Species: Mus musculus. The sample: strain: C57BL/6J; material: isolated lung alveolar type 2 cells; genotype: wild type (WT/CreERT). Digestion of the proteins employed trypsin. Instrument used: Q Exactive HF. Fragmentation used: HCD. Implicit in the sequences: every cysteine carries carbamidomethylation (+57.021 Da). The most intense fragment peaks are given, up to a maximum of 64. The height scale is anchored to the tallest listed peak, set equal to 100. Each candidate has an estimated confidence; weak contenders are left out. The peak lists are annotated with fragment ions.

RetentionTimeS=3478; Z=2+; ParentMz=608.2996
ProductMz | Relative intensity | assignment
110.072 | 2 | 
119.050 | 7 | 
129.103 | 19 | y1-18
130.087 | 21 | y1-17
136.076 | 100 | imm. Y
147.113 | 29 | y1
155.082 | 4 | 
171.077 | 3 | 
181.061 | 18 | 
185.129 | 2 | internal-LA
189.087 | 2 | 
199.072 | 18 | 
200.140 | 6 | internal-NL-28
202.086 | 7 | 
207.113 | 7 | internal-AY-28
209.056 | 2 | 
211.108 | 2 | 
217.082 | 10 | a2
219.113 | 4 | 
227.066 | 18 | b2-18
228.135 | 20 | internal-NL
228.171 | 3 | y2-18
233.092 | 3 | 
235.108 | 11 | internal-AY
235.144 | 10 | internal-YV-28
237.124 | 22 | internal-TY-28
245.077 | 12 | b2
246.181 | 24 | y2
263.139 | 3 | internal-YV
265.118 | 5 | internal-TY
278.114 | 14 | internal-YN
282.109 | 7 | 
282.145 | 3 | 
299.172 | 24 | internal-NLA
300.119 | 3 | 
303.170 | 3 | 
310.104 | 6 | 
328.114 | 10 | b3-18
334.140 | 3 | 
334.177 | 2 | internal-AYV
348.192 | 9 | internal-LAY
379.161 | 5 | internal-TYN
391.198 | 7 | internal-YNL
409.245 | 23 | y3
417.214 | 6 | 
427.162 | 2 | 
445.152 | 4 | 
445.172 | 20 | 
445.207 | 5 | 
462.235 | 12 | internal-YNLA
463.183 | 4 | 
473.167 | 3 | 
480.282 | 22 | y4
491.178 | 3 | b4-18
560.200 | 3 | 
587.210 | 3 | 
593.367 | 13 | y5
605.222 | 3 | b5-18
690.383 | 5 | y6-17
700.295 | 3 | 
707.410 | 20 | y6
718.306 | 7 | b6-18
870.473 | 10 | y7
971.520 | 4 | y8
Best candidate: EDTYNLAYVK - 0.99
Monoisotopic mass: 1214.5819 Da | Share of listed intensity explained: 78% | Bonds covered: 8 of 9 | Protein: Leukocyte elastase inhibitor (Serpinb9, O08797) | Position in protein: 201-210 | Protein's organism: Mus musculus | Neutral mass: 1214.585 Da